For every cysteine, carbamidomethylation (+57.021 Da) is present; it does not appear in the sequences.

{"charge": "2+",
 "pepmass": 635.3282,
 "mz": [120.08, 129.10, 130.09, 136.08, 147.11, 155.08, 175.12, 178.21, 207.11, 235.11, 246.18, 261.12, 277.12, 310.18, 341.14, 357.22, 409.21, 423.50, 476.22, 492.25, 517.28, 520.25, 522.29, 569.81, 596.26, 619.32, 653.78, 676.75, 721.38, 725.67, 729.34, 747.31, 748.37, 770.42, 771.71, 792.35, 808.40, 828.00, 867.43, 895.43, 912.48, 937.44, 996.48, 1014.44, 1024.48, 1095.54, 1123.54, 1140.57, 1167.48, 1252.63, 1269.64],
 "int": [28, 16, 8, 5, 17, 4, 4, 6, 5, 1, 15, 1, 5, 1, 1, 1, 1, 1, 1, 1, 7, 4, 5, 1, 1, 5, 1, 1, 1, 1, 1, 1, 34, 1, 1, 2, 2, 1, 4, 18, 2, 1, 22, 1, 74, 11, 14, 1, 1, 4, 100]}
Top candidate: RAEYVEFEVK [0.99]
PTMs: none
Formula: C58H88N14O18
Monoisotopic mass: 1268.6401 Da
Explained intensity: 86%
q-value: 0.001
Neutral mass: 1268.642 Da
Residues the ladder does not order: R1-Y4
Annotation:
- 147.11: y1
- 246.18: y2
- 522.29: y4
- 520.25: b4
- 619.32: b5
- 748.37: b6
- 895.43: b7
- 1024.48: b8
- 1123.54: b9
- 129.10: y1-H2O
- 130.09: y1-NH3
- 357.22: y3-H2O
- 1095.54: y9-H2O
- 492.25: a4
- 867.43: a7
- 996.48: a8
- 1269.64: precursor
- 277.12: EF internal
- 120.08: imm F
- 136.08: imm Y

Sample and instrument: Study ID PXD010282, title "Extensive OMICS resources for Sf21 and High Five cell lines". Organisms in this study: Spodoptera frugiperda and Trichoplusia ni. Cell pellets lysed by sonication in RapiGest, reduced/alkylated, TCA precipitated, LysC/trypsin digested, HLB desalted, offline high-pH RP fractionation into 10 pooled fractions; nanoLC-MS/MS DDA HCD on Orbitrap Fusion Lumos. Sample details: strain: High Five; material: cells; extract: tryptic peptides, high pH reversed-phase prefractionated; method: MaxQuant Andromeda peak list, HCD FTMS. The proteins were cleaved with trypsin. Processing: isotope clusters collapsed and converted to charge 1; other peaks left as measured.